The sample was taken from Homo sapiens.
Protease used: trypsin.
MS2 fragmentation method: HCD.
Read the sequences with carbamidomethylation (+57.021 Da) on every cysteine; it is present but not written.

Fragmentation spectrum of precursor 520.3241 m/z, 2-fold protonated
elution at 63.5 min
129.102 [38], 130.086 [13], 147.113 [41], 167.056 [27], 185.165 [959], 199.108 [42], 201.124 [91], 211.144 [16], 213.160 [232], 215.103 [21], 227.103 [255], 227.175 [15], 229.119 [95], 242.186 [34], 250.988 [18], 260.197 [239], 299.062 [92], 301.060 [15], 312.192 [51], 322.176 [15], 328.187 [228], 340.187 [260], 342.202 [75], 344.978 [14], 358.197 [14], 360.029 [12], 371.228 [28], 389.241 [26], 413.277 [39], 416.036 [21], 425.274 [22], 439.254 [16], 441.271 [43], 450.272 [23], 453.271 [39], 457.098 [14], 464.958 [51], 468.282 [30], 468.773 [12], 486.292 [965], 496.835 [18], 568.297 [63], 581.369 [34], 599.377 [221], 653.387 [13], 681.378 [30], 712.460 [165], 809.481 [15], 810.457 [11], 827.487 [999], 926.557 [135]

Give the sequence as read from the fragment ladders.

With a charge of 2+, the precursor at m/z 520.3241 amounts to 1038.634 Da as a neutral molecule.

y ladder, starting at 19.018 for water plus a proton, read from the C-terminus:
y1 147.113: +128.095 = K
y2 260.197: +113.084 = L/I
y3 389.241: +129.044 = E
y4 486.292: +97.051 = P
y5 599.377: +113.085 = L/I
y6 712.460: +113.083 = L/I
y7 827.487: +115.027 = D
y8 926.557: +99.070 = V
Going from the last y ion to the whole peptide (MH+): 113.08 = L/I

b series, N-terminal residue first, counted from a proton (1.007):
b2 213.160: +212.153 = a gap consistent with L/I + V
b3 328.187: +115.027 = D
b4 441.271: +113.084 = L/I

Result: LVDILPEIK, 1038.632 Da (calculated). The steps do not tell L from I, so the letters chosen there are not shown by the ladders.

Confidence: confident, 99%
Fragment annotation:
m/z 129.102: y1-H2O+
m/z 130.086: y1-NH3+
m/z 147.113: y1+
m/z 185.165: a2+
m/z 199.108: internal PE-CO
m/z 201.124: internal DI-CO
m/z 211.144: internal LP
m/z 213.160: b2+
m/z 215.103: internal VD
m/z 227.103: internal PE
m/z 227.175: internal IL
m/z 229.119: internal DI
m/z 242.186: y2-H2O+
m/z 260.197: y2+
m/z 322.176: internal LPE-H2O
m/z 328.187: b3+
m/z 340.187: internal LPE
m/z 342.202: internal DIL
m/z 371.228: y3-H2O+
m/z 389.241: y3+
m/z 413.277: a4+
m/z 439.254: internal DILP
m/z 441.271: b4+
m/z 453.271: internal ILPE
m/z 468.282: y4-H2O+
m/z 486.292: y4+
m/z 581.369: y5-H2O+
m/z 599.377: y5+
m/z 712.460: y6+
m/z 809.481: y7-H2O+
m/z 810.457: y7-NH3+
m/z 827.487: y7+
m/z 926.557: y8+